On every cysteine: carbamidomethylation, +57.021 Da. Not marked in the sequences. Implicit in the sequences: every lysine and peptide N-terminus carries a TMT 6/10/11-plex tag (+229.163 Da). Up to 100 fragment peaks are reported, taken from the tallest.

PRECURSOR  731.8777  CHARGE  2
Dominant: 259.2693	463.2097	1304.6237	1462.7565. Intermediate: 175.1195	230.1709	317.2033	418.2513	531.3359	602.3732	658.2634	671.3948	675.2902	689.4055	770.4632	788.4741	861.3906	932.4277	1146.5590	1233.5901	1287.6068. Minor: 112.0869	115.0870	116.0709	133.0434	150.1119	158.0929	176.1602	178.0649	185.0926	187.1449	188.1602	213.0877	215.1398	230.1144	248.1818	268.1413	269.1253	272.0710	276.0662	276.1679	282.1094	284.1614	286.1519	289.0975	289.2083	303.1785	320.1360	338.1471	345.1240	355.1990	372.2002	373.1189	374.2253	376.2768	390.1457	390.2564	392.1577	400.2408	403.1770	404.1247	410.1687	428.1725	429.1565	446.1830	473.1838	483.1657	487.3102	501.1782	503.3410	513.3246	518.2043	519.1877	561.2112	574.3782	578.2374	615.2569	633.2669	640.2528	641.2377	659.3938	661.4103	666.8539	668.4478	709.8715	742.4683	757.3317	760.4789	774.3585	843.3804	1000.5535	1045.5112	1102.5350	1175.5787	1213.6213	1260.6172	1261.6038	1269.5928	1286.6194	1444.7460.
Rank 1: STLASVPDCQR 0.99
Modified residues: only the fixed ones
Intensity explained: 66%
Cleavages seen: 10 of 10
Protein: Putative RNA methyltransferase YpsC (ypsC, P50840)
Location: 101-111
Precursor neutral mass: 1461.741 Da
Marked peaks:
| m/z | ion |
|---|---|
| 112.0869 | immonium R-NH3 |
| 133.0434 | immonium C(cam) |
| 158.0929 | y1-NH3 |
| 175.1195 | y1 |
| 185.0926 | internal PD-CO |
| 187.1449 | internal TL-CO |
| 213.0877 | internal PD |
| 215.1398 | internal TL |
| 230.1709 | tag ion |
| 276.0662 | internal DC |
| 284.1614 | internal SVP |
| 286.1519 | y2-NH3 |
| 289.0975 | internal CQ |
| 289.2083 | a1 |
| 303.1785 | y2 |
| 317.2033 | b1 |
| 338.1471 | y5²⁺ |
| 355.1990 | internal ASVP |
| 373.1189 | internal PDC |
| 390.2564 | a2 |
| 400.2408 | b2-H2O |
| 404.1247 | internal DCQ |
| 418.2513 | b2 |
| 446.1830 | y3-NH3 |
| 463.2097 | y3 |
| 501.1782 | internal PDCQ |
| 503.3410 | a3 |
| 513.3246 | b3-H2O |
| 531.3359 | b3 |
| 561.2112 | y4-NH3 |
| 574.3782 | a4 |
| 578.2374 | y4 |
| 602.3732 | b4 |
| 658.2634 | y5-NH3 |
| 661.4103 | a5 |
| 671.3948 | b5-H2O |
| 675.2902 | y5 |
| 689.4055 | b5 |
| 757.3317 | y6-NH3 |
| 760.4789 | a6 |
| 770.4632 | b6-H2O |
| 774.3585 | y6 |
| 788.4741 | b6 |
| 843.3804 | y7-H2O |
| 861.3906 | y7 |
| 932.4277 | y8 |
| 1000.5535 | b8 |
| 1045.5112 | y9 |
| 1146.5590 | y10 |
| 1462.7565 | precursor |

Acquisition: The biological source of the sample is Bacillus subtilis PY79. Sample details: strain: PY79; material: mature spores; extract: high pH reversed-phase peptide fraction; fraction: 3. The peptides result from digestion with trypsin. Acquisition was done on Orbitrap Fusion.